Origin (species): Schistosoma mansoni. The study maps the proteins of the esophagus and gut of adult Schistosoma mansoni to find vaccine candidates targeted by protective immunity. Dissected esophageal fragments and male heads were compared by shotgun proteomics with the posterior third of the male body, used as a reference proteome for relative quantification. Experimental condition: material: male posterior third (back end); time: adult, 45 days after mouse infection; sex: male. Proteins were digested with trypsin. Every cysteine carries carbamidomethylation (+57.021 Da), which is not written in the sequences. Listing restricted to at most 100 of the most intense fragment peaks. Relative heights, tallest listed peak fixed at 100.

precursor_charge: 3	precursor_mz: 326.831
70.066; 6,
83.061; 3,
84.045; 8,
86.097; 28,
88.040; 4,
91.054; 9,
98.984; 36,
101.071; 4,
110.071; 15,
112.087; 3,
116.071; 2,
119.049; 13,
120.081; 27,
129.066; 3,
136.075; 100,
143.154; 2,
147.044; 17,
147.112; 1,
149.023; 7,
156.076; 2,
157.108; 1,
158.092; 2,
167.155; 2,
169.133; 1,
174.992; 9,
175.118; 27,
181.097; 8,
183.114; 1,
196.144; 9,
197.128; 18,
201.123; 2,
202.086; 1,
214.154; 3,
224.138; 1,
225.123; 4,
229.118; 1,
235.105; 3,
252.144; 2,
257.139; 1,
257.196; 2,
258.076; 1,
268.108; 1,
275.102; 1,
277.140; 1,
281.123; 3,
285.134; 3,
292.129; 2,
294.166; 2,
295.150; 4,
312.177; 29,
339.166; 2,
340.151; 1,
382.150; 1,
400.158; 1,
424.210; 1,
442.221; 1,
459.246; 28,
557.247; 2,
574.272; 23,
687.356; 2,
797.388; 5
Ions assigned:
ion	m/z
y1	175.118
y2	312.177
y3	459.246
y4	574.272
y5	687.356
b2	292.129
y1-H2O	157.108
y1-NH3	158.092
y2-H2O	294.166
y2-NH3	295.150
y3-NH3	442.221
y4-NH3	557.247
b2-NH3	275.102
int. LD-CO	201.123
int. LD	229.118
int. FH-CO	257.139
int. FH	285.134
int. DFH	400.158
imm. Q-NH3	84.045
imm. L/I	86.097
imm. D	88.040
imm. Q	101.071
imm. H	110.071
imm. R-NH3	112.087
imm. F	120.081
imm. Y	136.075
Suggested sequence: YQLDFHR
Certainty: 99%
Alternatives: none close
Mods: none | Calculated monoisotopic mass: 977.4719 Da | Bonds covered: 5 of 6 | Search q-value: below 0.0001